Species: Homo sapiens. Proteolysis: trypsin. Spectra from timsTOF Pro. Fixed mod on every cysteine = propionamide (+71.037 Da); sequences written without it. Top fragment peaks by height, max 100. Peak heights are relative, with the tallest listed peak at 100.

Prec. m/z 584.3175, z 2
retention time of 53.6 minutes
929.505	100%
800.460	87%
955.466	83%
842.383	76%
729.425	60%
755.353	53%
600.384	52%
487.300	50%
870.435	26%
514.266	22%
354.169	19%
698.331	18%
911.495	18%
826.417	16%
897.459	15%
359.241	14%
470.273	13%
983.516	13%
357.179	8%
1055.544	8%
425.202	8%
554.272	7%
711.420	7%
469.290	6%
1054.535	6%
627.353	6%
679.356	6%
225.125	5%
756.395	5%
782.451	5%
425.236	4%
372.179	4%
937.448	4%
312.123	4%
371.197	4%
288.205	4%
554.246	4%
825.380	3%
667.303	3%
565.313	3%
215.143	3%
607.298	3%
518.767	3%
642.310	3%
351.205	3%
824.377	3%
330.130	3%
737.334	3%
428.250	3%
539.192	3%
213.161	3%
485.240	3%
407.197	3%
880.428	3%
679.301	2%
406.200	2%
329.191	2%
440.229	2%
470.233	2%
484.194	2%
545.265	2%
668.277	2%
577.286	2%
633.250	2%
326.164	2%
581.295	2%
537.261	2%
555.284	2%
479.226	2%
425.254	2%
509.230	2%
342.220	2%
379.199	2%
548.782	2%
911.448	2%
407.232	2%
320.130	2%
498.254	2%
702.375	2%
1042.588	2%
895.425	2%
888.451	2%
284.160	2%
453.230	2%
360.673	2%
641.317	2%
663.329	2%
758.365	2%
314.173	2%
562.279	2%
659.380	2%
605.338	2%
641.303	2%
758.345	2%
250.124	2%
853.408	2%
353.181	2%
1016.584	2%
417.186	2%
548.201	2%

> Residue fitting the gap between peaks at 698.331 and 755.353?
The gap is 57.022, which matches glycine (G), residue mass 57.021.

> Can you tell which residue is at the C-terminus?
Arginine, written R.

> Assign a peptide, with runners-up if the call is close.
IVLSGGSTMFR
Confidence: 99%
Competing matches: n/a

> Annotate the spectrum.
- b2, 213.161
- STM internal, 320.130
- y3, 453.230
- y10-H2O^2, 518.767
- y4, 554.272
- y5, 641.303
- y6, 698.331
- y7-H2O, 737.334
- y7, 755.353
- y8-H2O, 824.377
- y8, 842.383
- y9-H2O, 937.448
- y9, 955.466
- y10, 1054.535

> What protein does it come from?
Actin-related protein 3 (ACTR3, P61158), residues 319 to 329.

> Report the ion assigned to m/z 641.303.
The m/z 641.303 peak is y5, meaning the last 5 residues (STMFR), charge 1+.

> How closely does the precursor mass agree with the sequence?
Theoretical m/z 584.3132; mass error +7.4 ppm.

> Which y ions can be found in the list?
y3, y4, y5, y6, y7, y8, y9 and y10.